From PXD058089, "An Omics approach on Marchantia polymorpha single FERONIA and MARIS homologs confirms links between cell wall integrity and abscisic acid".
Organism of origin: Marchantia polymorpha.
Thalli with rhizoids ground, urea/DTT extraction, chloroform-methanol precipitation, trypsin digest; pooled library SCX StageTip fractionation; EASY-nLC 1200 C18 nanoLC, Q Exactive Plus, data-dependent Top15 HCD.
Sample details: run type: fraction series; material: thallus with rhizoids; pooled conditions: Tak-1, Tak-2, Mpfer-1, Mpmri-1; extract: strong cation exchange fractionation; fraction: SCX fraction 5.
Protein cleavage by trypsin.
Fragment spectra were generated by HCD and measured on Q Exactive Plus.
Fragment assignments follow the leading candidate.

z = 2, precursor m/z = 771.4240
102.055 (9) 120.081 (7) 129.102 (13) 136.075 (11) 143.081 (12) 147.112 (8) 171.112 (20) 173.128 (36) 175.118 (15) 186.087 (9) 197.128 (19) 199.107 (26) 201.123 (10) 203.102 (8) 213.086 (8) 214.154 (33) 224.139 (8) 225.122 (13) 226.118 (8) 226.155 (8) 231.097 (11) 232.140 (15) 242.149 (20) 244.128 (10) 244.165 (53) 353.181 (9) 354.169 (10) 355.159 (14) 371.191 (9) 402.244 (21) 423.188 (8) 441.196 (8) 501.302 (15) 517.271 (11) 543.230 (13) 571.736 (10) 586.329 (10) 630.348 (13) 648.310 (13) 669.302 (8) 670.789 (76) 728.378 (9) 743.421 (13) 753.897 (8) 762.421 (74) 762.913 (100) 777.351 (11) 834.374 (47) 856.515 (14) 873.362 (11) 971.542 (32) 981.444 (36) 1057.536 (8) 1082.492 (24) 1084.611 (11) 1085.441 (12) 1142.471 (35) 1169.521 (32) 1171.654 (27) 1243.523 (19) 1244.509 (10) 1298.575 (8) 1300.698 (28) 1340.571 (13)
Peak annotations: 147.11 [y1], 244.17 [y2], 501.30 [y4], 630.35 [y5], 743.42 [y6], 856.52 [y7], 971.54 [y8], 1171.65 [y10], 586.33 [y10²⁺], 1300.70 [y11], 242.15 [b2], 371.19 [b3], 129.10 [y1-H2O], 226.16 [y2-H2O], 224.14 [b2-H2O], 225.12 [b2-NH3], 353.18 [b3-H2O], 354.17 [b3-NH3], 441.20 [b4-NH3], 669.30 [b6-NH3], 214.15 [a2], 762.42 [parent-H2O²⁺], 762.91 [parent-NH3²⁺], 173.13 [internal-SI-CO], 201.12 [internal-SI], 102.06 [imm E]
Top hit: QLESIDIIEKEPK [firm, 99%]
Modified residues: none
Calculated monoisotopic mass: 1540.8348 Da
Mass error: -0.9 ppm
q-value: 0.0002
Measured neutral mass: 1540.833 Da
Order not shown by the fragments: Q1-L2, S4-I5, K10-E11